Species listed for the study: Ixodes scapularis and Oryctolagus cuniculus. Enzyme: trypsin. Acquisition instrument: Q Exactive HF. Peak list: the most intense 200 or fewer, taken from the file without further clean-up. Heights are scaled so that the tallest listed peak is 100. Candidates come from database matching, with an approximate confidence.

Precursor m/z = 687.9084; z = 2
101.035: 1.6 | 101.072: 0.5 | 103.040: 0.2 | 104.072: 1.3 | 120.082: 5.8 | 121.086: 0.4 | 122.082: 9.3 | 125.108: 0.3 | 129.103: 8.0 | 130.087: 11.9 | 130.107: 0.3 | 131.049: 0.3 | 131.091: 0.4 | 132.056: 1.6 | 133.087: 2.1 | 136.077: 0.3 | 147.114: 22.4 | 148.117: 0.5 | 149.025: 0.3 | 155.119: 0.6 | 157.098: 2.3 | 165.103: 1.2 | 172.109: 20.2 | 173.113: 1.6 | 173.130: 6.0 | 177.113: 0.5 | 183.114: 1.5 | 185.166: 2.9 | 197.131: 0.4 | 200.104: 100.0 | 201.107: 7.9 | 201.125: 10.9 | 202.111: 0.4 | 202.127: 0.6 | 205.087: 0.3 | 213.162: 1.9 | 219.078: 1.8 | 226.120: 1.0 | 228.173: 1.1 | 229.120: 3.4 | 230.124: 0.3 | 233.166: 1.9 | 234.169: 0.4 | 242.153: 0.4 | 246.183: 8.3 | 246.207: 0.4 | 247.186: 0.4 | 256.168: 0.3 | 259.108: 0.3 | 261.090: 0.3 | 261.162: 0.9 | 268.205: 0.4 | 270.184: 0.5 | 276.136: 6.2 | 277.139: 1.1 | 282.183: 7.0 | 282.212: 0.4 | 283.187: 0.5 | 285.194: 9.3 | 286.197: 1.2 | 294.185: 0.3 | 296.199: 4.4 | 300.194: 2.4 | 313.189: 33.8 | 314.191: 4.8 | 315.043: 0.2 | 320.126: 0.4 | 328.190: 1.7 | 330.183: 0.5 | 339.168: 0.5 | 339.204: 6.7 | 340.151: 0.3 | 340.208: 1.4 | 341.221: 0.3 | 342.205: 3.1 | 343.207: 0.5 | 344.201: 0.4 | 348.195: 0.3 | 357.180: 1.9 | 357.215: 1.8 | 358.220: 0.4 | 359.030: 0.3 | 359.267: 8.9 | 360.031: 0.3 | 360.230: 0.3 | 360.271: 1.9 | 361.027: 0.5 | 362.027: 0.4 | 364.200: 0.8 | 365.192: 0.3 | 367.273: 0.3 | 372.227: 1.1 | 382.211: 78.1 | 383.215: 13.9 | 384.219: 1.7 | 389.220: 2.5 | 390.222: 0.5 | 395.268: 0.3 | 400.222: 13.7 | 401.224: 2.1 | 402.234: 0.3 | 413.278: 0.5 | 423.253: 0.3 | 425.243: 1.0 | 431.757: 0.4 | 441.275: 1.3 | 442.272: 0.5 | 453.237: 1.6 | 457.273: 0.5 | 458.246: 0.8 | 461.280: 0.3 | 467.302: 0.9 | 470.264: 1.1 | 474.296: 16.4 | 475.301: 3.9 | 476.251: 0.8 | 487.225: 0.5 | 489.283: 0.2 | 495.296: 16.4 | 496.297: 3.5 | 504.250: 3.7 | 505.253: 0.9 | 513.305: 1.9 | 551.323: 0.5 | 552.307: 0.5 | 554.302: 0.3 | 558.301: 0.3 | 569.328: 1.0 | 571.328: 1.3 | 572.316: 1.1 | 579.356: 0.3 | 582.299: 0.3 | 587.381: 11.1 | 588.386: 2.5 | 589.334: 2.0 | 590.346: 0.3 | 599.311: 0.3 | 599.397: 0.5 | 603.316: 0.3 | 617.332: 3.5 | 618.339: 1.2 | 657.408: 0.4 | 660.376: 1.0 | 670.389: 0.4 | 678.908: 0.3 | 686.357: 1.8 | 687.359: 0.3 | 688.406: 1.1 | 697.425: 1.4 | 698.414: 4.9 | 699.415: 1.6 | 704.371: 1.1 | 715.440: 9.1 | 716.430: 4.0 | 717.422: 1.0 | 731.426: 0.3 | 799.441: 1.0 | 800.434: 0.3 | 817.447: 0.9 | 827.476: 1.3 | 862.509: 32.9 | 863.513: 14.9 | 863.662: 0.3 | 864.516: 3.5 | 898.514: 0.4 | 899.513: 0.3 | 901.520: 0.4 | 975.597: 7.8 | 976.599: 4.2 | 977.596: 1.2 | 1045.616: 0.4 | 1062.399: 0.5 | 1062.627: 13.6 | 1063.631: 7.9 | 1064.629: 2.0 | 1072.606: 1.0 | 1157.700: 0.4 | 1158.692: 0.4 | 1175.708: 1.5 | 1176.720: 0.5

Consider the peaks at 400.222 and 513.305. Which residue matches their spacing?
The spacing of 113.083 matches leucine or isoleucine (L/I), whose residue mass is 113.084.

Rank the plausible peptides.
[Carbamyl]-GVLSIFQLDLVK, 0.90

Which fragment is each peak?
[(101.035, "b1"), (101.072, "imm Q"), (120.082, "imm F"), (121.086, "imm F iso1"), (129.103, "y1-H2O"), (130.087, "y1-NH3"), (130.107, "y1-H2O iso1"), (131.091, "y1-NH3 iso1"), (147.114, "y1"), (148.117, "y1 iso1"), (172.109, "a2"), (173.113, "a2 iso1"), (173.130, "int. LS-CO"), (183.114, "int. LS-H2O"), (185.166, "int. VL-CO"), (200.104, "b2"), (201.107, "b2 iso1"), (201.125, "int. LS"), (202.111, "b2 iso2"), (202.127, "int. LS iso1"), (213.162, "int. VL"), (228.173, "y2-H2O"), (229.120, "int. LD"), (230.124, "int. LD iso1"), (233.166, "int. IF-CO"), (234.169, "int. IF-CO iso1"), (242.153, "int. QL"), (246.183, "y2"), (247.186, "y2 iso1"), (261.162, "int. IF"), (276.136, "int. FQ"), (277.139, "int. FQ iso1"), (282.183, "int. VLS-H2O"), (283.187, "int. VLS-H2O iso1"), (285.194, "a3"), (286.197, "a3 iso1"), (300.194, "int. VLS"), (313.189, "b3"), (314.191, "b3 iso1"), (328.190, "int. DLV"), (330.183, "int. SIF-H2O"), (342.205, "int. LDL"), (343.207, "int. LDL iso1"), (348.195, "int. SIF"), (357.180, "int. QLD"), (359.267, "y3"), (360.271, "y3 iso1"), (372.227, "a4"), (382.211, "b4-H2O"), (383.215, "b4-H2O iso1"), (384.219, "b4-H2O iso2"), (389.220, "int. IFQ"), (390.222, "int. IFQ iso1"), (400.222, "b4"), (401.224, "b4 iso1"), (413.278, "int. VLSI"), (431.757, "y7²⁺"), (441.275, "int. LDLV"), (457.273, "y4-NH3"), (461.280, "int. LSIF"), (470.264, "int. QLDL"), (474.296, "y4"), (475.301, "y4 iso1"), (476.251, "int. SIFQ"), (495.296, "b5-H2O"), (496.297, "b5-H2O iso1"), (504.250, "int. FQLD"), (505.253, "int. FQLD iso1"), (513.305, "b5"), (579.356, "y10-H2O²⁺"), (587.381, "y5"), (588.386, "y5 iso1"), (660.376, "b6"), (678.908, "prec-H2O²⁺"), (697.425, "y6-H2O"), (698.414, "y6-NH3"), (699.415, "y6-NH3 iso1"), (715.440, "y6"), (862.509, "y7"), (863.513, "y7 iso1"), (864.516, "y7 iso2"), (901.520, "b8"), (975.597, "y8"), (976.599, "y8 iso1"), (977.596, "y8 iso2"), (1062.627, "y9"), (1063.631, "y9 iso1"), (1064.629, "y9 iso2"), (1157.700, "y10-H2O"), (1158.692, "y10-NH3"), (1175.708, "y10"), (1176.720, "y10 iso1")]

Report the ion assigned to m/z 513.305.
m/z 513.305 corresponds to b5, i.e. the first 5 residues (GVLSI), charge 1+.